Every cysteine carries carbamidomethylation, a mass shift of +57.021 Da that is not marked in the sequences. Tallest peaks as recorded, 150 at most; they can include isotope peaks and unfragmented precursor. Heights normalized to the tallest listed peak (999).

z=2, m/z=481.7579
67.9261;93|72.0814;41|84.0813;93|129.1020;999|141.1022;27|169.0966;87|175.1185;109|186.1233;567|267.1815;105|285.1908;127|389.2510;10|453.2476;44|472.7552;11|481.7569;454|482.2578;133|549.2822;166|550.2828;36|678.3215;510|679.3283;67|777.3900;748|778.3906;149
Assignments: 72.0814 -> imm(V), 84.0813 -> imm(K-NH3), 169.0966 -> b2-NH3, 175.1185 -> y1, 186.1233 -> b2, 267.1815 -> b3-H2O, 285.1908 -> b3, 389.2510 -> y3, 453.2476 -> y7++, 472.7552 -> precursor-H2O++, 481.7569 -> precursor++, 482.2578 -> precursor++ M+1, 549.2822 -> y4, 550.2828 -> y4 M+1, 678.3215 -> y5, 679.3283 -> y5 M+1, 777.3900 -> y6, 778.3906 -> y6 M+1
Best candidate: GKVECTLR
Confidence: 0.99
Modifications: only the fixed ones
Elemental formula: C39H71N13O13S
Calculated monoisotopic mass: 961.5015 Da
Precursor mass error: -0.3 ppm
Source protein: YicC family protein (PP_5295, Q88C88)
Position in protein: 89-96
Neutral mass: 961.501 Da
Residues the ladder does not order: T6-L7

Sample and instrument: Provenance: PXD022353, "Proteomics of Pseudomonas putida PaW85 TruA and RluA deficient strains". Sample origin: Pseudomonas putida KT2440. Conditions of this sample: strain: PaW85 (KT2440 isogenic); material: whole cells; genotype: wild type; medium: M9 glucose + casamino acids; time: mid-log phase. Digestion enzyme: trypsin. Acquired on LTQ Orbitrap XL.